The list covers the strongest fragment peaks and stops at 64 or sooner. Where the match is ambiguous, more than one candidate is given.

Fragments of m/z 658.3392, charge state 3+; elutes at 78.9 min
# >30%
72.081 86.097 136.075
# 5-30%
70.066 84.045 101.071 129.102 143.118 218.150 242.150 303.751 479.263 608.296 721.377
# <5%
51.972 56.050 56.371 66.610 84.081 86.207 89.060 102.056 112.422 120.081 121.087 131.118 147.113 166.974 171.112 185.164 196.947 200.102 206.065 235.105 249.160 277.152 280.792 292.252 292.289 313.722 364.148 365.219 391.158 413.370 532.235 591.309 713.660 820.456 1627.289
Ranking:
1. QSVEYAYLQAVLENFAK [very likely]
Mass error: +0.8 ppm
Intensity explained: 80%
Annotation: 72.081 -> imm. V, 84.045 -> imm. E-H2O, 84.081 -> imm. K-NH3, 86.097 -> imm. L/I, 101.071 -> a1, 102.056 -> imm. E, 120.081 -> imm. F, 129.102 -> y1-H2O, 136.075 -> imm. Y, 143.118 -> int(AV-CO), 147.113 -> y1, 171.112 -> int(AV), 200.102 -> int(QA), 218.150 -> y2, 235.105 -> int(YA), 242.150 -> int(LQ), 249.160 -> int(YL-CO), 277.152 -> int(YL), 364.148 -> int(EYA), 365.219 -> y3, 391.158 -> int(ENF), 479.263 -> y4, 608.296 -> y5, 721.377 -> y6, 820.456 -> y7

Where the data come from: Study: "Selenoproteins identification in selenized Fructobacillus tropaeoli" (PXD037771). Taxonomy: Fructobacillus tropaeoli. Digest: trypsin. Mass spectrometer: Q Exactive HF. Fragmentation method: HCD.